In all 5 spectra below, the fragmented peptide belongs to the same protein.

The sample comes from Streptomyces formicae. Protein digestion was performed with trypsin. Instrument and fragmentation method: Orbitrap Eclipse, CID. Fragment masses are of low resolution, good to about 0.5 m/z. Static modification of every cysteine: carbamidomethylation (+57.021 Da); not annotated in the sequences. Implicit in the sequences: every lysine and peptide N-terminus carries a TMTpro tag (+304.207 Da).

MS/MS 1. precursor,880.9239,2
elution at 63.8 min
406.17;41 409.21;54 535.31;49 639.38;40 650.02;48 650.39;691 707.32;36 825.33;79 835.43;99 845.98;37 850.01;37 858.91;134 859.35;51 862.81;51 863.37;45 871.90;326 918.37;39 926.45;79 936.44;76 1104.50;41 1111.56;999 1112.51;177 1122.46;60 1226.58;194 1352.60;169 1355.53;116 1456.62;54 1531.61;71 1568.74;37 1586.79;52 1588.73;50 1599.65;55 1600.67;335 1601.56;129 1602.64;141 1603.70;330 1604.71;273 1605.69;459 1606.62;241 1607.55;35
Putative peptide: TEDGGATWTESFR
Assignment confidence: very high
Peak assignments: {"b1": 406.17, "y3": 409.21, "b2": 535.31, "y5": 639.38, "b3": 650.39, "b4": 707.32, "y6": 825.33, "b6": 835.43, "parent-H2O++": 871.90, "b7-H2O": 918.37, "y7": 926.45, "b7": 936.44, "b8-H2O": 1104.50, "y10": 1111.56, "y10 isotope": 1112.51, "b8": 1122.46, "y11": 1226.58, "b10": 1352.60, "y12": 1355.53, "b12-H2O": 1568.74, "b12": 1586.79}

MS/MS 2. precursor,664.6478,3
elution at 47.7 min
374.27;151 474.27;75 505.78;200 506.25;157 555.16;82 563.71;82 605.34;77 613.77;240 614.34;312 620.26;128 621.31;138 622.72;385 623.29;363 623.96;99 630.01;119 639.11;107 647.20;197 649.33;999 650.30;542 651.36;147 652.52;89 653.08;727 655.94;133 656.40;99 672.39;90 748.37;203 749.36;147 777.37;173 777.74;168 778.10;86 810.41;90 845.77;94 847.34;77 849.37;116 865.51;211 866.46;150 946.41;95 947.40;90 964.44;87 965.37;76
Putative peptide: TVDTGSYDTVDCAGAR
Assignment confidence: very high
Peak assignments: {"y4": 374.27, "b3": 620.26, "b9++": 622.72, "y6": 649.33, "y6 isotope": 650.30, "b10++": 672.39, "y7": 748.37, "b13++": 845.77, "y8": 849.37, "b6": 865.51, "b6 isotope": 866.46, "y9-H2O": 946.41, "y9": 964.44}

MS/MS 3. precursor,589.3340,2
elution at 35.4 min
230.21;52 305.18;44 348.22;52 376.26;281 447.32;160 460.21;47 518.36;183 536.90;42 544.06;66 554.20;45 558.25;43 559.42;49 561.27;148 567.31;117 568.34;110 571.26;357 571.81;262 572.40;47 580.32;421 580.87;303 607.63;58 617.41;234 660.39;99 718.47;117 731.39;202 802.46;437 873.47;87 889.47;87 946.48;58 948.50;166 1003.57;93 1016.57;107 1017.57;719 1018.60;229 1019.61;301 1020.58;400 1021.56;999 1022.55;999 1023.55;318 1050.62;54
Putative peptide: AAAVTGNGGR
Assignment confidence: very high
Peak assignments: {"a1": 348.22, "b1": 376.26, "b2": 447.32, "y5": 460.21, "b3": 518.36, "y6": 561.27, "parent-H2O++": 580.32, "b4": 617.41, "y7": 660.39, "b5": 718.47, "y8": 731.39, "y9": 802.46, "b7": 889.47, "b8": 946.48, "b9": 1003.57}

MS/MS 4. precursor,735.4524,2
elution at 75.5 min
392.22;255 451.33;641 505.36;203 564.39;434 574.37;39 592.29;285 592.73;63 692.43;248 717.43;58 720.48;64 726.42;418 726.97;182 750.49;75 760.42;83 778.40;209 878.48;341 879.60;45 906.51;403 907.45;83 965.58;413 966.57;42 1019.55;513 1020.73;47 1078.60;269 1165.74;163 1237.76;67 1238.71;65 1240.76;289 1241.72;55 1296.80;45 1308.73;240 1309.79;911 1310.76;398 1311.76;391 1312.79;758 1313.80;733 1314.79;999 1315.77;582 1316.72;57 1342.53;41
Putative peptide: SLSWQLK
Assignment confidence: very high
Peak assignments: {"b1": 392.22, "y1": 451.33, "b2": 505.36, "y2 or a3": 564.39, "b3-H2O": 574.37, "b3": 592.29, "y3": 692.43, "parent-H2O++": 726.42, "a4": 750.49, "b4-H2O": 760.42, "b4": 778.40, "y4": 878.48, "y4 isotope": 879.60, "b5": 906.51, "b5 isotope": 907.45, "y5": 965.58, "y5 isotope": 966.57, "b6": 1019.55, "b6 isotope": 1020.73, "y6": 1078.60}

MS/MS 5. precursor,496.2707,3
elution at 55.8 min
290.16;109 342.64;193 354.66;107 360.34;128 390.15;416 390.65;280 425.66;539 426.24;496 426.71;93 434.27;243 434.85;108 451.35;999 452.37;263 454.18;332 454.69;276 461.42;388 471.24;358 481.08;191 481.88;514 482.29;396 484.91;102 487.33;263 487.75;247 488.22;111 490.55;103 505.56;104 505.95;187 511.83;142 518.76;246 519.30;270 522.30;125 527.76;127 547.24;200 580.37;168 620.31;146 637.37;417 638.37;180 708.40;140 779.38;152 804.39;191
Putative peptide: GCWAAGEK
Assignment confidence: very high
Peak assignments: {"y4++ or b3++": 354.66, "b4++ or y5++": 390.15, "b5++": 425.66, "y1-NH3": 434.27, "y1": 451.35, "y1 isotope": 452.37, "b6++": 454.18, "parent-H2O+++": 490.55, "b7++": 518.76, "b2": 522.30, "y2": 580.37, "y3": 637.37, "y3 isotope": 638.37, "b3 or y4": 708.40, "b4 or y5": 779.38}

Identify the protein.
Putative oxidoreductase (Putative secreted protein) (KY5_7082, A0A291QJV4).

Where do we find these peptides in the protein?
SLSWQLK (49-55), TEDGGATWTESFR (133-145), AAAVTGNGGR (285-294), TVDTGSYDTVDCAGAR (340-355), GCWAAGEK (356-363).

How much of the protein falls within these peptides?
54 of the 372 residues, or 15%.